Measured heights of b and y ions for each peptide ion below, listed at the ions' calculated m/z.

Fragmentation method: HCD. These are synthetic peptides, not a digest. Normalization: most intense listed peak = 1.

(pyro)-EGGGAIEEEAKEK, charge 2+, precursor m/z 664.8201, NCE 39
975.499(0.050)(y8) 862.415(0.140)(y7) 733.373(0.070)(y6)
604.330(0.050)(y5) 488.253(0.010)(y8²⁺) 475.287(0.120)(y4)
467.225(0.050)(b6) 404.250(0.130)(y3) 354.141(0.570)(b5)
283.104(1.000)(b4) 276.155(0.100)(y2) 226.082(0.030)(b3)
169.061(0.040)(b2) 147.113(0.050)(y1)

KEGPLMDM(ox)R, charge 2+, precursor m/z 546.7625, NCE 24
964.423(0.455)(y8) 835.380(0.455)(y7) 771.371(1.000)(b7)
322.154(0.909)(y2)

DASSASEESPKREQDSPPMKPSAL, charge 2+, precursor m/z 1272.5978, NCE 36
1617.699(0.060)(b15) 1502.672(0.030)(b14) 1374.613(0.030)(b13)
1245.571(0.060)(b12) 1215.084(0.140)(y23²⁺) 1207.050(0.130)(b23²⁺)
1179.566(0.030)(y22²⁺) 1171.532(0.070)(b22²⁺) 1136.050(0.020)(y21²⁺)
1128.016(0.090)(b21²⁺) 1092.534(0.030)(y20²⁺) 1079.490(1.000)(b20²⁺)
1057.015(0.070)(y19²⁺) 1042.524(0.040)(y10) 1015.442(0.200)(b19²⁺)
1013.499(0.050)(y18²⁺) 949.922(0.070)(b18²⁺) 948.978(0.080)(y17²⁺)
927.497(0.640)(y9) 901.395(0.120)(b17²⁺) 884.457(0.130)(y16²⁺)
864.322(0.030)(b9) 852.869(0.030)(b16²⁺) 840.941(0.060)(y15²⁺)
840.465(0.920)(y8) 809.353(0.040)(b15²⁺) 777.290(0.080)(b8)
743.412(0.220)(y7) 648.247(0.050)(b7) 646.359(0.030)(y6)
519.205(0.070)(b6) 515.319(0.690)(y5) 432.173(0.130)(b5)
387.224(0.950)(y4) 361.135(0.060)(b4) 290.171(0.090)(y3)
274.103(0.100)(b3) 203.139(0.070)(y2) 187.071(0.120)(b2)
132.102(0.020)(y1)

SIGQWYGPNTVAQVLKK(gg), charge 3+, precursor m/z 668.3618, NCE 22
1431.795(0.010)(y12) 1402.675(0.020)(b13) 1274.616(0.040)(b12)
1268.732(0.040)(y11) 1203.579(0.070)(b11) 1104.511(0.140)(b10)
1003.463(0.040)(b9) 1000.615(0.020)(y8) 901.981(1.000)(y15²⁺)
899.567(0.080)(y7) 889.420(0.180)(b8) 873.470(0.130)(y14²⁺)
871.965(0.020)(b16²⁺) 809.441(0.720)(y13²⁺) 800.499(0.760)(y6)
792.367(0.040)(b7) 735.346(0.180)(b6) 729.462(0.330)(y5)
716.401(0.670)(y12²⁺) 634.870(0.540)(y11²⁺) 606.359(0.140)(y10²⁺)
601.403(0.280)(y4) 572.283(0.200)(b5) 502.335(0.360)(y3)
500.811(0.020)(y8²⁺) 450.287(0.040)(y7²⁺) 400.753(0.160)(y6²⁺)
389.251(0.150)(y2) 386.203(0.220)(b4) 365.235(0.050)(y5²⁺)
261.156(0.150)(y1) 258.145(0.060)(b3) 201.123(0.400)(b2)

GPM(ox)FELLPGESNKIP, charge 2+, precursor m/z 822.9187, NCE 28
1529.767(0.048)(b14) 1416.683(0.095)(b13) 1343.721(0.119)(y12)
1288.588(0.048)(b12) 1174.545(0.048)(b11) 1087.513(0.048)(b10)
1067.609(0.095)(y10) 954.525(0.238)(y9) 901.449(0.071)(b8)
841.441(0.929)(y8) 804.396(1.000)(b7) 765.387(0.881)(b14²⁺)
744.389(0.071)(y7) 708.845(0.333)(b13²⁺) 691.312(0.524)(b6)
578.228(0.238)(b5) 558.325(0.048)(y5) 449.185(0.167)(b4)
302.117(0.167)(b3) 229.155(0.095)(y2) 155.081(0.024)(b2)
116.071(0.190)(y1)